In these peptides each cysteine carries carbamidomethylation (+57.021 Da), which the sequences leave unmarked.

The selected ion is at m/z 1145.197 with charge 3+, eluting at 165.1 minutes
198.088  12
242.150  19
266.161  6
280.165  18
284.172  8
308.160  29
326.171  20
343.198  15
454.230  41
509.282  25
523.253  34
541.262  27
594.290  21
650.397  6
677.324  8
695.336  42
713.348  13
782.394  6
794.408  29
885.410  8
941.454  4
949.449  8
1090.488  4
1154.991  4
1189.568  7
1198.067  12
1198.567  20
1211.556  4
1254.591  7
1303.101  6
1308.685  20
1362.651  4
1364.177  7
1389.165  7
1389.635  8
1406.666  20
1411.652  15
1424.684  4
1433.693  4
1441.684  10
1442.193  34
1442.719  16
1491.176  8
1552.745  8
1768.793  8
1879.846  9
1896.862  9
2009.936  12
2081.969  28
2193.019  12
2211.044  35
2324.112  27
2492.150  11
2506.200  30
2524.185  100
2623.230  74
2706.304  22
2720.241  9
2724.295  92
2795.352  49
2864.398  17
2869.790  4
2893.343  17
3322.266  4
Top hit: [Gln->pyro-Glu]-QTLQSATVEAIEAIETDEDGEAIRGFS[Phospho]PQHK
ID confidence: 0.99
PTMs: cyclisation to pyroglutamate on the N-terminus and phosphorylation on S27
Elemental formula: C143H226N39O57P
Theoretical neutral mass: 3432.5722 Da
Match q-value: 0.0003
Source protein: Serine/threonine-protein phosphatase (LOC113038475, A0A6P6IVG8)
Residues: 442-472
Observed mass: 3432.569 Da
Order not fixed by the main ion series: Q1-L3, V8-E9, I11-E12, A13-D19, G20-S27, P28-Q29, H30-K31
Marked peaks: 284.172 (y2 +HK); 509.282 (y4 +PQ); 1406.666 (y12); 1090.488 (y19²⁺); 1211.556 (y21²⁺ +IE); 1411.652 (y25²⁺); 2893.343 (y26 +A); 326.171 (b3 +[Gln->pyro-Glu]-QTL); 454.230 (b4 +Q); 541.262 (b5 +S); 713.348 (b7 +AT); 941.454 (b9 +VE); 266.161 (y2-H2O); 782.394 (y7-H3PO4); 1308.685 (y12-H3PO4); 1389.635 (y12-NH3); 1552.745 (y14-H3PO4); 949.449 (y17-H3PO4²⁺); 2211.044 (y20-H3PO4); 2324.112 (y21-H3PO4); 2524.185 (y23-H3PO4); 2724.295 (y25-H3PO4); 1362.651 (y25-H3PO4²⁺); 2795.352 (y26-H3PO4); 1441.684 (y27-H3PO4²⁺); 308.160 (b3-H2O); 523.253 (b5-H2O); 594.290 (b6-H2O); 695.336 (b7-H2O); 794.408 (b8-H2O); 2009.936 (b19-H2O); 242.150 (internal LQ); 343.198 (internal TLQ)

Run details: Sample organism: Carassius carassius. Protein digestion was performed with trypsin. Acquisition instrument: Q Exactive.